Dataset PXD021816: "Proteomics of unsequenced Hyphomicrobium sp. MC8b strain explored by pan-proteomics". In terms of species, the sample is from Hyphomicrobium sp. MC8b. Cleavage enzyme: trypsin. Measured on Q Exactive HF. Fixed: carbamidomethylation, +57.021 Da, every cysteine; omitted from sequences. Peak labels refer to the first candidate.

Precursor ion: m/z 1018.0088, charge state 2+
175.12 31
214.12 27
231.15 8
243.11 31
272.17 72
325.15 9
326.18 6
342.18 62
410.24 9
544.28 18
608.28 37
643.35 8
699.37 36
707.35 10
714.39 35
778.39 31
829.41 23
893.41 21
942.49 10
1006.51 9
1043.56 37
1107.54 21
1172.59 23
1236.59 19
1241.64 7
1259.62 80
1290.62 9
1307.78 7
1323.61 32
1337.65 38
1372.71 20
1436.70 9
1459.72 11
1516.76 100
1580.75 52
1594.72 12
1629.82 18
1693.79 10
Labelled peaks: 175.12 -> y1 +R, 608.28 -> y5, 707.35 -> y6 +V, 778.39 -> y7 +A, 893.41 -> y8 +D, 1006.51 -> y9 +L, 1107.54 -> y10 +T, 1236.59 -> y11 +E, 1323.61 -> y12 +S, 1436.70 -> y13 +L, 1580.75 -> y15 +GS, 214.12 -> b2 +VN, 342.18 -> b3 +Q, 643.35 -> y6-CH4SO, 714.39 -> y7-CH4SO, 829.41 -> y8-CH4SO, 942.49 -> y9-CH4SO, 1172.59 -> y11-CH4SO, 1259.62 -> y12-CH4SO, 1372.71 -> y13-CH4SO, 1516.76 -> y15-CH4SO, 325.15 -> b3-NH3
Putative peptide: VNQIGSLSETLDAVSM(+15.99)AQR
Probability: 99%
Alternative assignments: none found
Modified residues: oxidation on M16
Chemical formula: C83H143N25O32S
Calculated mass: 2034.0052 Da
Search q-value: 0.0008
Neutral mass: 2034.003 Da
Order not fixed by the main ion series: V1-N2, G5-S6, S15-Q18